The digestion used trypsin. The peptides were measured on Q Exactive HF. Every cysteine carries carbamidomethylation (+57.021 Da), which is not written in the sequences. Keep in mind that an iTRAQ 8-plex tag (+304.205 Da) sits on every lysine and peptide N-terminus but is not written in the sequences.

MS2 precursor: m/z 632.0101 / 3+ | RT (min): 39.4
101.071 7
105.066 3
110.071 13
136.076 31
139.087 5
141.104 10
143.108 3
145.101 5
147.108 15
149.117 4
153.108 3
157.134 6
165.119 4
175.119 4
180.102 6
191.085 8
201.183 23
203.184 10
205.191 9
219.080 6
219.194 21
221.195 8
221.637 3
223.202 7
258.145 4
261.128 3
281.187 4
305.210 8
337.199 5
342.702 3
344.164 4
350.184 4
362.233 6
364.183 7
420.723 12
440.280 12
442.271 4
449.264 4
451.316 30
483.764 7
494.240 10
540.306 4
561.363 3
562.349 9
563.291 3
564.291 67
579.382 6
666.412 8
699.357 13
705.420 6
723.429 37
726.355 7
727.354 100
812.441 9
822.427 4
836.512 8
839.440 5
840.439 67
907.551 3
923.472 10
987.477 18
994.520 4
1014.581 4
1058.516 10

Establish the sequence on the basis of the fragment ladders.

Precursor m/z 632.0101 at 3+ works out to 1893.008 Da neutral mass.

The y series is read from the C-terminus and starts from water plus a proton (19.018):
y1 451.316: +432.298 = K(+304.21)
y2 579.382: +128.066 = Q
y3 666.412: +87.030 = S
y4 723.429: +57.017 = G
y5 836.512: +113.083 = L/I
y6 907.551: +71.039 = A
From the last y ion to the whole peptide (MH+): 986.46 = a stretch of undetermined residues

b series (read from the N-terminus; start 1.007, a proton):
b1 362.233: +361.226 = G with the terminal +304.21
b2 449.264: +87.031 = S
b3 564.291: +115.027 = D
b4 727.354: +163.063 = Y
b5 840.439: +113.085 = L/I
b6 987.477: +147.038 = M(+15.99)
b7 1058.516: +71.039 = A

The sequence assigned to this spectrum is GSDYLM(ox)ALGSQK, and its computed mass is 1893.013 Da. The mass differences alone cannot distinguish L from I.

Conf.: 0.99
Explained peaks: 451.316 y1 | 579.382 y2 | 666.412 y3 | 723.429 y4 | 836.512 y5 | 907.551 y6 | 362.233 b1 | 449.264 b2 | 564.291 b3 | 727.354 b4 | 840.439 b5 | 987.477 b6 | 1058.516 b7 | 561.363 y2-H2O | 562.349 y2-NH3 | 705.420 y4-H2O | 822.427 b5-H2O | 923.472 b6-CH4SO | 699.357 a4 | 812.441 a5 | 191.085 internal-M(ox)A-CO | 219.080 internal-M(ox)A | 258.145 internal-LGS | 261.128 internal-LM(ox) | 101.071 imm(Q) | 136.076 imm(Y) | 305.210 intact tag